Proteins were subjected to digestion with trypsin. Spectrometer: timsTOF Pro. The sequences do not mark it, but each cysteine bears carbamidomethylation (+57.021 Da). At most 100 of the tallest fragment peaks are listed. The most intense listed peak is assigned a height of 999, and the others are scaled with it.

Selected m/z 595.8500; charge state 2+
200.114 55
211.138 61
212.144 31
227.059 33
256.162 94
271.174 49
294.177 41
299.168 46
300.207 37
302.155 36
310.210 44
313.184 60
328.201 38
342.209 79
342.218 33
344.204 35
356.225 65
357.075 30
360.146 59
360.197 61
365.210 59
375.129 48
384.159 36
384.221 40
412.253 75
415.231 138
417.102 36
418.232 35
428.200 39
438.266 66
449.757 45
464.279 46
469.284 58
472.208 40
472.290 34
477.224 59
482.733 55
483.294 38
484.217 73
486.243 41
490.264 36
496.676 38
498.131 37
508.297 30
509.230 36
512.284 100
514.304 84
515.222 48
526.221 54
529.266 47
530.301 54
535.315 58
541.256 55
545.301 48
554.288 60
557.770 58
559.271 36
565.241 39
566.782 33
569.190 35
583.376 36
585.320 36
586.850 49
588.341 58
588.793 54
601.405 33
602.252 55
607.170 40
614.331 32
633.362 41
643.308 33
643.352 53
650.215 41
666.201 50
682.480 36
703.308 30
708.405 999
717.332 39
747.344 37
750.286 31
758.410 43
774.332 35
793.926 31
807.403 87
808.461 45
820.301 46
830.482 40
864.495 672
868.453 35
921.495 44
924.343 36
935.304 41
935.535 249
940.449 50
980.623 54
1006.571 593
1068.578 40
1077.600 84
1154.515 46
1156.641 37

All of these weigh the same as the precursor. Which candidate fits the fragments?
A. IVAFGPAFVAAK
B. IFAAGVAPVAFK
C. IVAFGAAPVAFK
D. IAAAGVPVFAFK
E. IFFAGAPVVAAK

Option D.

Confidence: almost certain, 99%
Labelled peaks: 294.18 (y2), 512.28 (y4), 708.41 (y6), 864.50 (y8), 935.54 (y9), 1006.57 (y10), 1077.60 (y11), 256.16 (b3), 384.22 (b5), 483.29 (b6), 808.46 (b9-H2O), 356.23 (a5), 586.85 (prec-H2O++), 299.17 (int. AAGV), 415.23 (int. PVFA)